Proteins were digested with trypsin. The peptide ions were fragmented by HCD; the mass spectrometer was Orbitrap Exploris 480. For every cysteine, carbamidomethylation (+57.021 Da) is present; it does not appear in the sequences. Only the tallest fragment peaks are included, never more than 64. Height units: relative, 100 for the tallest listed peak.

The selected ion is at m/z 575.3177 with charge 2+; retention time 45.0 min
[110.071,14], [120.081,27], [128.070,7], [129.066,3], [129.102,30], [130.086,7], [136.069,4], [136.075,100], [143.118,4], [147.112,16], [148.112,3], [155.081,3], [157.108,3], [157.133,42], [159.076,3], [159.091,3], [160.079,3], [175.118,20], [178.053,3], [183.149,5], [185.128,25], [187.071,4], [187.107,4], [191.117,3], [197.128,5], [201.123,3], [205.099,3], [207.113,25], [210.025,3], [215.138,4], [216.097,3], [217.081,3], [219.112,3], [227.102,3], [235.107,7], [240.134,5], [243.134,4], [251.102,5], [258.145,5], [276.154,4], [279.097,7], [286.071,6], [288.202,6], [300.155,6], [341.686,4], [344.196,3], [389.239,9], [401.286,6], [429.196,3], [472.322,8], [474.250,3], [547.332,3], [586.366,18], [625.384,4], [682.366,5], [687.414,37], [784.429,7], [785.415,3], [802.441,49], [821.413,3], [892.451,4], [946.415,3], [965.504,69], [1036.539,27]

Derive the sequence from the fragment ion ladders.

Charge 2+ and m/z 575.3177 put the neutral mass of the precursor at 1148.621 Da.

In the y series, reading runs from the C-terminus and begins at water plus a proton (19.018):
y1 175.118: +156.100 = R
y2 288.202: +113.084 = L/I
y3 401.286: +113.084 = L/I
y4 472.322: +71.036 = A
y5 586.366: +114.044 = N
y6 687.414: +101.048 = T
y7 802.441: +115.027 = D
y8 965.504: +163.063 = Y
y9 1036.539: +71.035 = A
Intact peptide (MH+) less the final y ion: 113.09 = L/I

Matched peptide: LAYDTNAIIR. Calculated mass: 1148.619 Da. The mass differences alone cannot distinguish L from I.

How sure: near certain, 99%
Explained peaks: [(136.075, "immonium Y"), (157.108, "y1-H2O"), (157.133, "a2"), (175.118, "y1"), (185.128, "b2"), (207.113, "int AY-CO"), (216.097, "int TN"), (217.081, "int DT"), (235.107, "int AY"), (251.102, "int YD-CO"), (279.097, "int YD"), (288.202, "y2"), (401.286, "y3"), (472.322, "y4"), (474.250, "y8-H2O²⁺"), (586.366, "y5"), (687.414, "y6"), (784.429, "y7-H2O"), (785.415, "y7-NH3"), (802.441, "y7"), (965.504, "y8"), (1036.539, "y9")]